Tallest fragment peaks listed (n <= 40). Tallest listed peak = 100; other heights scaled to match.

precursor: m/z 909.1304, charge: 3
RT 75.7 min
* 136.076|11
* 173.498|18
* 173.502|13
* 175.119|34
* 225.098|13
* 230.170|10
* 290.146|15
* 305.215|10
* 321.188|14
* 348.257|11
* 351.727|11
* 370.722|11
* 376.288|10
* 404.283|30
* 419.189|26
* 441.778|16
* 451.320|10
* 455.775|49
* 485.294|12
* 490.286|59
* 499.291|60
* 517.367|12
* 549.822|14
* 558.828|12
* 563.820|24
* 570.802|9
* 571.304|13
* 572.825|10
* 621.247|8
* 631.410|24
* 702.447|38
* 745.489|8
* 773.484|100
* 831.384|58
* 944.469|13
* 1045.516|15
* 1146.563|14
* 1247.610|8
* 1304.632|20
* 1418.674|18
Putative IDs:
#1 (tmtpro)-VINAAHSFYNGTTTLPISDEDR (0.99)
Mods: a TMTpro tag on the N-terminus
Calculated mass: 2724.3680 Da
Backbone bonds with an ion: 19 of 21
Organism: Rattus norvegicus
Observed mass: 2724.369 Da
Order taken from the database: P16-I17, S18-D19
Peak assignments: b5 = 773.484 | b7²⁺ = 499.291 | b7-H2O²⁺ = 490.286 | y7 = 831.384 | b6²⁺ = 455.775 | b4 = 702.447 | y1 = 175.119 | b1 = 404.283 | y3 = 419.189 | b3 = 631.410 | b8-H2O²⁺ = 563.820 | y12 = 1304.632 | y13 = 1418.674 | y9 = 1045.516 | y2 = 290.146 | y10 = 1146.563 | internal HS = 225.098 | y8 = 944.469 | b2 = 517.367 | imm Y = 136.076 | whole tag = 305.215 | b8²⁺ = 572.825 | a1 = 376.288 | y5 = 621.247 | y11 = 1247.610 | a5 = 745.489

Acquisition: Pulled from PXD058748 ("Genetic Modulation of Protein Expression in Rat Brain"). Origin (species): Rattus norvegicus. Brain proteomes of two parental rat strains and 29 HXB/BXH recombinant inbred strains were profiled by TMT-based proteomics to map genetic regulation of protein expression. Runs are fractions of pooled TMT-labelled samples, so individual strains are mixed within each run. Recorded for this sample: material: whole brain. The enzyme used for digestion was trypsin. For these measurements the instrument was Orbitrap Fusion and fragmentation was done by HCD.